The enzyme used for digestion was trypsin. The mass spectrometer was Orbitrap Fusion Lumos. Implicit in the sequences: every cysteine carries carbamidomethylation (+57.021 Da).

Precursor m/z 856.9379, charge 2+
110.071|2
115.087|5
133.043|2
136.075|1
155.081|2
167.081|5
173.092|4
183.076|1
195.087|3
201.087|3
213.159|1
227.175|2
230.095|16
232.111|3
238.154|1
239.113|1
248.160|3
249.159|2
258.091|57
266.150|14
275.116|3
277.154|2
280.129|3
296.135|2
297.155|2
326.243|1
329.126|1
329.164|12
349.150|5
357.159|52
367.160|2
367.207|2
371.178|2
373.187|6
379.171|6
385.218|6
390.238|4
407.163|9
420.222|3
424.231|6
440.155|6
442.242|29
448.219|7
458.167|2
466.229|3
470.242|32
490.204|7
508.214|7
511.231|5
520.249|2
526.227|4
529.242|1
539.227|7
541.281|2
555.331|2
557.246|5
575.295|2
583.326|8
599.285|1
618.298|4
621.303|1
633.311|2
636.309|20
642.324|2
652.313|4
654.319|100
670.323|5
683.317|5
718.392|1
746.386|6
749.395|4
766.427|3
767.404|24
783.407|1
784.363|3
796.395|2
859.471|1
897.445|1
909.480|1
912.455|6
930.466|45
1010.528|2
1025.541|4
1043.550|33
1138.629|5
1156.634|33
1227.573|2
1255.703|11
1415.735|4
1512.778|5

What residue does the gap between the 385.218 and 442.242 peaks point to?
A gap of 57.024 fits glycine (G), residue mass 57.021.

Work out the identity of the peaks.
248.16 → y2
385.22 → y3
442.24 → y4
654.32 → y6
767.40 → y7
930.47 → y8
1043.55 → y9
1156.63 → y10
1255.70 → y11
1415.74 → y12
1512.78 → y13
201.09 → b2
458.17 → b4
670.32 → b6
783.41 → b7
367.21 → y3-H2O
424.23 → y4-H2O
636.31 → y6-H2O
749.40 → y7-H2O
912.46 → y8-H2O
1025.54 → y9-H2O
1138.63 → y10-H2O
183.08 → b2-H2O
280.13 → b3-H2O
440.16 → b4-H2O
539.23 → b5-H2O
652.31 → b6-H2O
173.09 → a2
642.32 → a6
195.09 → internal GH
213.16 → internal VL
227.18 → internal LI
230.10 → internal PC-CO
239.11 → internal HT
249.16 → internal IY-CO
258.09 → internal PC
277.15 → internal IY
296.14 → internal GHT
326.24 → internal VLI
329.13 → internal APC
357.16 → internal PCV
390.24 → internal LIY
470.24 → internal PCVL
508.21 → internal PDGHT
583.33 → internal PCVLI
746.39 → internal PCVLIY
110.07 → H immonium
133.04 → C(cam) immonium
136.08 → Y immonium

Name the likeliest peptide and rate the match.
EAPCVLIYIPDGHTK, 99%

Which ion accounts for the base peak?
m/z 654.319 = y6; the last 6 residues (PDGHTK), charge 1+.

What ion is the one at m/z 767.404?
It is y7 at m/z 767.404: the last 7 residues (IPDGHTK), charge 1+.

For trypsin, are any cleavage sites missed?
The peptide contains none.